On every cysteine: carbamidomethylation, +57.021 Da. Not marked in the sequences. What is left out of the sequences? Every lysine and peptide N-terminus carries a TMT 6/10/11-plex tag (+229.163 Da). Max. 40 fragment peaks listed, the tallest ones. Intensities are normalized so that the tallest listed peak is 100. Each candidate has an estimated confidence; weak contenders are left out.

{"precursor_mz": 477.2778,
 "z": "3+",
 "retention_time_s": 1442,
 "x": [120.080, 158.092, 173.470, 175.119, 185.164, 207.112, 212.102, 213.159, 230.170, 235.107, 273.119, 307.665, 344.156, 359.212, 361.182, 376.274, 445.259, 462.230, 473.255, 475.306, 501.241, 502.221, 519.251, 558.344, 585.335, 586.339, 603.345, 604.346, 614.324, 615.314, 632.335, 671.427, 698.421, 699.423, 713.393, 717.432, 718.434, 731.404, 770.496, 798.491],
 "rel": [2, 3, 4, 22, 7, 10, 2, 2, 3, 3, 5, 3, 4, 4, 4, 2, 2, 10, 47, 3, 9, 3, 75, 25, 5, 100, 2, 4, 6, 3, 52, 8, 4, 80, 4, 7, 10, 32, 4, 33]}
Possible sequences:
* ENLLVIGTADR | very high
Molecular formula: C59[13C]4H109N16[15N]O20 | Calculated mass: 1428.8139 Da | Matched intensity: 90% | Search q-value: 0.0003 | Source protein: mRNA export factor GLE2 (GLE2, G0SEA3) | Location: 172-182 | Taxon: Chaetomium thermophilum
Labelled peaks:
- 158.09: y1-NH3
- 175.12: y1
- 185.16: internal LV-CO
- 213.16: internal LV
- 230.17: cleaved tag
- 273.12: y2-NH3
- 307.67: y6-H2O^2+
- 344.16: y3-NH3
- 359.21: b1
- 361.18: y3
- 445.26: a2
- 462.23: y4
- 473.26: b2
- 501.24: y5-H2O
- 502.22: y5-NH3
- 519.25: y5
- 558.34: a3
- 586.34: b3
- 614.32: y6-H2O
- 615.31: y6-NH3
- 632.34: y6
- 671.43: a4
- 699.42: b4
- 713.39: y7-H2O
- 731.40: y7
- 770.50: a5
- 798.49: b5

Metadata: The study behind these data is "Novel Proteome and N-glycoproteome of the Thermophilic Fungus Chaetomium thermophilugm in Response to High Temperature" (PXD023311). Species: Thermochaetoides thermophila. Proteolytic enzyme: trypsin. Acquired on Q Exactive Plus with HCD.